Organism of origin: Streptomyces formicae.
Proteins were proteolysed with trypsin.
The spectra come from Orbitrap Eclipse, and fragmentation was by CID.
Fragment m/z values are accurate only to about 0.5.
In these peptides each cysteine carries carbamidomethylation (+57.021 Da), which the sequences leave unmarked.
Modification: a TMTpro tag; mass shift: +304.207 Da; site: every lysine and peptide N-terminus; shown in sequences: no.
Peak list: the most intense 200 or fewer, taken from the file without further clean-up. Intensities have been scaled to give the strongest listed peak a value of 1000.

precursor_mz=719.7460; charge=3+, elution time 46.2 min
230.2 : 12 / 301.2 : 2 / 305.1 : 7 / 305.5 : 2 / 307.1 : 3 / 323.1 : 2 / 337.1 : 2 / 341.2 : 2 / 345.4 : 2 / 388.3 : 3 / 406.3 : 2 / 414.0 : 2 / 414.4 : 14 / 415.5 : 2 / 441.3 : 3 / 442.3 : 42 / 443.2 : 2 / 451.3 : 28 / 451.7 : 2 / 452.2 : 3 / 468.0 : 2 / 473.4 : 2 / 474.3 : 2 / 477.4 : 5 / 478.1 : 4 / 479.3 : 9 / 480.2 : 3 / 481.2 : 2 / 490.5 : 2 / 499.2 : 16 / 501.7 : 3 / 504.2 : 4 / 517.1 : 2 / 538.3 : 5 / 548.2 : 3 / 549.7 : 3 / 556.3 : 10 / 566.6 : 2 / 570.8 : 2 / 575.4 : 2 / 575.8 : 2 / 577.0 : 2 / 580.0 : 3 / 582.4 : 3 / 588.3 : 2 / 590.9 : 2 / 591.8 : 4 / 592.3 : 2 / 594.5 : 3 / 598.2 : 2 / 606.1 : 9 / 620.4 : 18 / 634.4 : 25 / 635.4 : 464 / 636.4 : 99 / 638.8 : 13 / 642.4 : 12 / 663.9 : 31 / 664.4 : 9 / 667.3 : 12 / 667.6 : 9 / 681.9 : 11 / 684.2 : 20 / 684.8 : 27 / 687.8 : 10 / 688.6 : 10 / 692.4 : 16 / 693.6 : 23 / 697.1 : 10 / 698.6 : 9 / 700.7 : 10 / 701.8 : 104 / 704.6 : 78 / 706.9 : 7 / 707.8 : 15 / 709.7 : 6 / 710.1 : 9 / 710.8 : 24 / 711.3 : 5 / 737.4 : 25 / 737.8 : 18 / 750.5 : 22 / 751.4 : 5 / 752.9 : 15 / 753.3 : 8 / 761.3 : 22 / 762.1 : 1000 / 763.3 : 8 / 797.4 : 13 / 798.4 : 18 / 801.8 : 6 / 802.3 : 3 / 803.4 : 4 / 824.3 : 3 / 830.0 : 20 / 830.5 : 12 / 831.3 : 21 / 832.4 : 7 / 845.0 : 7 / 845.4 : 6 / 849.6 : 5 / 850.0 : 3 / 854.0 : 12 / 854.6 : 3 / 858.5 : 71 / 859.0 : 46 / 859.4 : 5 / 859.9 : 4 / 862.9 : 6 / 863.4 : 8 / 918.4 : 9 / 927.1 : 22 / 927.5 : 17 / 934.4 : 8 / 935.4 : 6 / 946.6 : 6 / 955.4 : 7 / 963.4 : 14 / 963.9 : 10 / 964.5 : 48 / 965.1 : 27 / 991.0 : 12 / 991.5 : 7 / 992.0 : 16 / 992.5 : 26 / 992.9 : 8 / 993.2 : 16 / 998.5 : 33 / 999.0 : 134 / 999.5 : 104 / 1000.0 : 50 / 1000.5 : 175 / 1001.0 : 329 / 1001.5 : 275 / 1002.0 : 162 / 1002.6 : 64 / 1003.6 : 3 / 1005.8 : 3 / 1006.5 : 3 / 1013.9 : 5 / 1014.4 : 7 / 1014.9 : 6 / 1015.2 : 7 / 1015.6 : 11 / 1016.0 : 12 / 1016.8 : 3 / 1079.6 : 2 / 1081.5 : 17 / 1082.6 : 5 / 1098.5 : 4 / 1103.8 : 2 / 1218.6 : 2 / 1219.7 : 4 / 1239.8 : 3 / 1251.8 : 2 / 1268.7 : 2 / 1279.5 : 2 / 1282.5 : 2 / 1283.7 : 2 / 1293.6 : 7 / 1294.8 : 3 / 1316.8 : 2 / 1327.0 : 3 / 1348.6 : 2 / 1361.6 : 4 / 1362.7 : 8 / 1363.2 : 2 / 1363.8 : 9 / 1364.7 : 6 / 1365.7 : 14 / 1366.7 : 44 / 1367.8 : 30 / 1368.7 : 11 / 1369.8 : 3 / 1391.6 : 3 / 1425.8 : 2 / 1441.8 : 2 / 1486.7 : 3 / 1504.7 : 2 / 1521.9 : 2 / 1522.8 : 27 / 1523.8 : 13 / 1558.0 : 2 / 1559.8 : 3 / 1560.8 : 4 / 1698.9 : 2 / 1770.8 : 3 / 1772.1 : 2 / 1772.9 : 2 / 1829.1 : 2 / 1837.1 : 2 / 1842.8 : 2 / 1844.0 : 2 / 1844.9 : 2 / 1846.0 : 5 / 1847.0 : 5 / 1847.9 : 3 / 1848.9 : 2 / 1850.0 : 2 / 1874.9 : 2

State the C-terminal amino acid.
K, that is, lysine.

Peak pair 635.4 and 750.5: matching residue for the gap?
That is a gap of 115.1, so it matches aspartate (D) (residue mass 115.0).

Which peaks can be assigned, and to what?
b1 at 442.3; b1 13C at 443.2; y3 at 635.4; y3 13C at 636.4; y7^2 at 663.9; b9^2 at 704.6; y8^2 at 737.4; y4 at 750.5; y4 13C at 751.4; b10^2 at 762.1; y12^2 at 858.5; b10 at 1522.8; b10 13C at 1523.8

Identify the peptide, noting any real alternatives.
1) HGGGAFSGKDPSK (confidence 0.99)

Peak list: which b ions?
b1, b9 and b10.

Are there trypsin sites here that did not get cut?
Count: 1. Location: after K9.

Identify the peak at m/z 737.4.
Assignment for m/z 737.4: y8^2, i.e. the last 8 residues (FSGKDPSK), charge 2+.

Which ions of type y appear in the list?
y3, y4, y7, y8 and y12.